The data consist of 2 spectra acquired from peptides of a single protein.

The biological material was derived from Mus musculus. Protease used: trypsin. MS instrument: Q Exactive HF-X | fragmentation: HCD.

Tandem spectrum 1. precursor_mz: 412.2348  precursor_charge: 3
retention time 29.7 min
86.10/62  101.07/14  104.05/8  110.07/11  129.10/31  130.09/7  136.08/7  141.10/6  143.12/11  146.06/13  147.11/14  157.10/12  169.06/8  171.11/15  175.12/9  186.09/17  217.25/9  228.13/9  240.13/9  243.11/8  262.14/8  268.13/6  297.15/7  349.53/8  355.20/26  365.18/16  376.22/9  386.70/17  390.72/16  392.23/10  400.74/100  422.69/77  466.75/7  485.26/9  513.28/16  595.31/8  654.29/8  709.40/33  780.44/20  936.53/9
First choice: LGQGVAPVHTQK
How sure: secure
Other contenders: n/a
Peak annotations:
mz,ion
86.10,L/I immonium
709.40,y6
129.10,y1-H2O
355.20,y6^2
780.44,y7
513.28,y4
390.72,y7^2
171.11,b2
101.07,Q immonium
147.11,y1
143.12,a2
110.07,H immonium
228.13,int. GVA
936.53,y9
376.22,y3
243.11,int. GQG
130.09,y1-NH3

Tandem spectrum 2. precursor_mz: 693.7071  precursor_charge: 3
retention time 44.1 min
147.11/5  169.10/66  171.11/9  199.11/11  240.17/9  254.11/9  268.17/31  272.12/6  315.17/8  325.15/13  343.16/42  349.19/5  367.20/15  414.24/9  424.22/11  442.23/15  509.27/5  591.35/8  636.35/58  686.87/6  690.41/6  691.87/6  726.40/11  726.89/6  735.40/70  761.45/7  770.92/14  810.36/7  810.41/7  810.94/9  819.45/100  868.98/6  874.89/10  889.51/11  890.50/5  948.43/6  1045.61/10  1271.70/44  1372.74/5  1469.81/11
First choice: SSPAVPAPTPEGVQAVNTTKK
How sure: secure
Other contenders: n/a
Peak annotations:
mz,ion
819.45,y16^2
735.40,y14^2
169.10,int. PA
636.35,y12^2
1271.70,y12
343.16,b4
268.17,int. PAV
442.23,b5
367.20,int. PAPT
770.92,y15^2
325.15,b4-H2O
1469.81,y14
889.51,y8
199.11,int. PT
424.22,b5-H2O
726.40,y14-H2O^2
1045.61,y10
254.11,b3-H2O
171.11,int. AV
810.94,y16-NH3^2
414.24,a5
315.17,a4
591.35,y5
761.45,y7
868.98,y17^2
726.89,y14-NH3^2
272.12,b3
690.41,y6
686.87,y13^2
1372.74,y13
147.11,y1

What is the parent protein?
Treacle protein (Tcof1, O08784).

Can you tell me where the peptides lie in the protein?
LGQGVAPVHTQK (638-649), SSPAVPAPTPEGVQAVNTTKK (852-872).

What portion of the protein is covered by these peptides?
Residues covered: 33; residues in the protein: 1320; coverage: 2%.